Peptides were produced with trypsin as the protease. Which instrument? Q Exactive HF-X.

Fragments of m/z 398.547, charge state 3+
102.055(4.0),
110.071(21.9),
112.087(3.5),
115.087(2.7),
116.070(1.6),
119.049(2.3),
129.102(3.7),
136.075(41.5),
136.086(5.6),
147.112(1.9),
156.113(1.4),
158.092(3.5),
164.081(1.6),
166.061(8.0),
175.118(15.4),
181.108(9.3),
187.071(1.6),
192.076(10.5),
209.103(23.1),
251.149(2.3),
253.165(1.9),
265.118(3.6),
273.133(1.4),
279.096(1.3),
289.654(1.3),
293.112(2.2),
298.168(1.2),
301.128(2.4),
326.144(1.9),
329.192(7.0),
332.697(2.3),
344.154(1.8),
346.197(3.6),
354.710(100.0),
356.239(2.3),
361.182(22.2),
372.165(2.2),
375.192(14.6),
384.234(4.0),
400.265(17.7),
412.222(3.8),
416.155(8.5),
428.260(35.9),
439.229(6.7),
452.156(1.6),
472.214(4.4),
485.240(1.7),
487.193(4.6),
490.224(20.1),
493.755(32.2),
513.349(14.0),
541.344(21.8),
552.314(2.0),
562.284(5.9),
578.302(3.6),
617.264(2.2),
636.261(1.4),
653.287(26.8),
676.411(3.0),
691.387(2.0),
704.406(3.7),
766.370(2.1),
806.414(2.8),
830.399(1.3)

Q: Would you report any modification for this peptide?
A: No modifications to list.

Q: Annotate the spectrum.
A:
175.12 y1
361.18 y3
490.22 y4
653.29 y5
766.37 y6
329.19 b3
428.26 b4
541.34 b5
704.41 b6
158.09 y1-NH3
344.15 y3-NH3
472.21 y4-H2O
636.26 y5-NH3
400.27 a4
513.35 a5
676.41 a6
102.06 imm(E)
112.09 imm(R-NH3)
136.08 imm(Y)

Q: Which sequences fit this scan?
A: RATVIYEGER (confident, 99%)